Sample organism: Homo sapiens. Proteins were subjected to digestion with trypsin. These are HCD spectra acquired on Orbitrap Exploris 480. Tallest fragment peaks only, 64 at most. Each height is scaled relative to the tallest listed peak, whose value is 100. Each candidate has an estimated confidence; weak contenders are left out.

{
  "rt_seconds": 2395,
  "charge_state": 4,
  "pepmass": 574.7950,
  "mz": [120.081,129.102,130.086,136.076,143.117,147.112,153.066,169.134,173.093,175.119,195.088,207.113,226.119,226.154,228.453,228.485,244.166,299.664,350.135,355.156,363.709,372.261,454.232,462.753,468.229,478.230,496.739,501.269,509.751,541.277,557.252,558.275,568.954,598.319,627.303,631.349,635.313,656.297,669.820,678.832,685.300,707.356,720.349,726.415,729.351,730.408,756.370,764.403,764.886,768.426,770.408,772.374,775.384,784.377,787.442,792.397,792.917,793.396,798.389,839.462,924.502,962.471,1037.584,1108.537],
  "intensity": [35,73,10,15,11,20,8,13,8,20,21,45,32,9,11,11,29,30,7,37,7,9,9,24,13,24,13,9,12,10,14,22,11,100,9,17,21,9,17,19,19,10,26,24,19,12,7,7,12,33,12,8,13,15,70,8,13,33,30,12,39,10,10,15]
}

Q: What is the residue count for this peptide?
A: Length: 22 residues.

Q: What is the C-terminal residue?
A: K, lysine.

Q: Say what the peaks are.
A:
mz,ion
120.081,immonium F
129.102,y1-H2O+
130.086,y1-NH3+
147.112,y1+
173.093,internal TA
226.119,internal PQ
226.154,y2-H2O+
244.166,y2+
299.664,y5++
350.135,internal SFD
478.230,b4+
501.269,y4+
509.751,b9++
541.277,internal PSARE
558.275,b10++
598.319,y5+
635.313,b12++
669.820,b13-H2O++
678.832,b13++
720.349,b14-H2O++
729.351,b14++
756.370,b15-NH3++
764.886,b15++
768.426,y7+
784.377,b16-H2O++
793.396,b16++
839.462,y8+
962.471,b19++

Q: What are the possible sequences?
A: KSFDPSAREPPGSTAGLPQEPK (near certain)

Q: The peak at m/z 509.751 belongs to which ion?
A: mz=509.751; ion=b9++; description=the first 9 residues (KSFDPSARE), charge 2+

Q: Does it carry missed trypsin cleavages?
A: 2, located after K1 and R8.

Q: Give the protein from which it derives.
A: Death-inducer obliterator 1 (DIDO1, Q9BTC0), residues 1326 to 1347.